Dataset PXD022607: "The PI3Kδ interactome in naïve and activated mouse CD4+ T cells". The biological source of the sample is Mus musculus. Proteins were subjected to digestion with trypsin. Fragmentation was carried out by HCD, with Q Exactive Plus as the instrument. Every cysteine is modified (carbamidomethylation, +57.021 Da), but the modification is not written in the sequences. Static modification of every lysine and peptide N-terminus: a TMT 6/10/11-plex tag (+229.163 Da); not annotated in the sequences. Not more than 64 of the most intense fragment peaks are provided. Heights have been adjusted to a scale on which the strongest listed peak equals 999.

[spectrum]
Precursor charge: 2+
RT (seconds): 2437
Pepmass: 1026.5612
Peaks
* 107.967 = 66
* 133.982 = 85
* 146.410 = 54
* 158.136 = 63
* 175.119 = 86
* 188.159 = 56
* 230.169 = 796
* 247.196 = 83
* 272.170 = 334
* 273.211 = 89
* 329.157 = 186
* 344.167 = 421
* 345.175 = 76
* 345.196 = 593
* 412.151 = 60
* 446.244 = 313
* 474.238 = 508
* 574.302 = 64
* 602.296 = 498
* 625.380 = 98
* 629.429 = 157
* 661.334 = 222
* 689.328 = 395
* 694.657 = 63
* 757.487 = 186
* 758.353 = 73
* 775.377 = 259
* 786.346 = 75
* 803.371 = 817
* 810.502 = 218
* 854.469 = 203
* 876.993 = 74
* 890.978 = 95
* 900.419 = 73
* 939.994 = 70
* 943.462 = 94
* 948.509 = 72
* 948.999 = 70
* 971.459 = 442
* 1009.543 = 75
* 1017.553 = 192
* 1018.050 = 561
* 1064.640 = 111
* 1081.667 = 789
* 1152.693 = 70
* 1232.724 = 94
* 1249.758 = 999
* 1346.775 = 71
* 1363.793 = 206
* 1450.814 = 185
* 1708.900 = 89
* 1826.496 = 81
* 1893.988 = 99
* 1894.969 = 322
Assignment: DEQSNPAPQVQKPR
Certainty: confident, 99%
Other contenders: none close
Molecular formula: C82[13C]8H148N24[15N]2O28
Cleavages seen: 11 of 13
Observed mass: 2051.108 Da
Assigned peaks:
y1: 175.12
y2: 272.17
y3: 629.43
y4: 757.49
y7: 1081.67
y8: 1152.69
y9: 1249.76
y9++: 625.38
y10: 1363.79
y11: 1450.81
y13++: 854.47
b1: 345.20
b2: 474.24
b3: 602.30
b4: 689.33
b5: 803.37
b6: 900.42
b7: 971.46
b12++: 890.98
y7-NH3: 1064.64
y9-NH3: 1232.72
y10-NH3: 1346.78
b5-NH3: 786.35
a2: 446.24
a3: 574.30
a4: 661.33
a5: 775.38
a7: 943.46
prec-H2O++: 1017.55
prec-NH3++: 1018.05
PQVQK internal: 810.50
whole tag: 230.17